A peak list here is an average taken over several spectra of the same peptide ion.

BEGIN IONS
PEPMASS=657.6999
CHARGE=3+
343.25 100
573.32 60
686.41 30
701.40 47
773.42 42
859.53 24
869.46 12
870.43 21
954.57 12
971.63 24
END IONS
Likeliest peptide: KIPPEVL(+6.02)TSLNSIDDPAR
Probability correct: 90%
Modifications: a heavy SILAC label on L7
Share of listed intensity explained: 81%
Bond coverage: 5 of 17
Source protein: Lon protease (lon, P0A9M0)
Protein's organism: Escherichia coli
Annotated peaks: 343.25: y3, 573.32: y5, 686.41: y6, 773.42: y7, 971.63: b9, 869.46: y8-18, 870.43: y8-17, 954.57: b9-17

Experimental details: The sample was prepared from Escherichia coli. The peptide ions were fragmented by HCD. MS2 resolution: low (0.5 m/z tolerance).